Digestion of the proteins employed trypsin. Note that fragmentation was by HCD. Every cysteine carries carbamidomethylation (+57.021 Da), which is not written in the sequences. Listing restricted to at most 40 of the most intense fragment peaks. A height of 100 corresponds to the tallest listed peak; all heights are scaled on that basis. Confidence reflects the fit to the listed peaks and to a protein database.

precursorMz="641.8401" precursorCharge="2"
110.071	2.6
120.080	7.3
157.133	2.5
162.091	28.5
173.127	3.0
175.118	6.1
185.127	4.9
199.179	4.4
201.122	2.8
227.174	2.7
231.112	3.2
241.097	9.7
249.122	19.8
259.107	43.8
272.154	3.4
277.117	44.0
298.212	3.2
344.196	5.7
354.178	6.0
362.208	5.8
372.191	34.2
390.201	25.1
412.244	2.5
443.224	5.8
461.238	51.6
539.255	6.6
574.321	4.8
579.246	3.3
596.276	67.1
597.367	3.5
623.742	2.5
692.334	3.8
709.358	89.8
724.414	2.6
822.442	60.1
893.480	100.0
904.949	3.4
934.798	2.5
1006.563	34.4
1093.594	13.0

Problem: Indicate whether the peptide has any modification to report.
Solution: Yes. Present: acetylation on the N-terminus.

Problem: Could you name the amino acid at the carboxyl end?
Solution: R (arginine).

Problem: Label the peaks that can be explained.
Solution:
y1+ +R: 175.118
y4+ +SYN: 539.255
y5+ +G: 596.276
y6+ +L: 709.358
y7+ +I: 822.442
y8+ +A: 893.480
y9+ +I: 1006.563
y10+ +S: 1093.594
b2+ +[+42.0106]-FS: 277.117
b3+ +I: 390.201
b4+ +A: 461.238
b5+ +I: 574.321
y5-NH3+: 579.246
y6-NH3+: 692.334
b2-H2O+: 259.107
b3-H2O+: 372.191
b4-H2O+: 443.224
a1+: 162.091
a2+: 249.122
a3+: 362.208
internal IA-CO: 157.133
internal SI-CO: 173.127
internal IA: 185.127
internal IL-CO: 199.179
internal SI: 201.122
internal IL: 227.174
internal IAI: 298.212
F immonium: 120.080

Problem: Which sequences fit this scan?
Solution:
1. [+42.0106]-FSIAILGSYNR	0.99

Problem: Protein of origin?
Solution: Integrin alpha-1 (ITGA1, P56199), residues 305 to 315.

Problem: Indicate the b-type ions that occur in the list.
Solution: b2, b3, b4 and b5.

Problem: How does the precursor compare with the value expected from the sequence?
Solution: Calculated m/z: 641.8431; error: -4.7 ppm.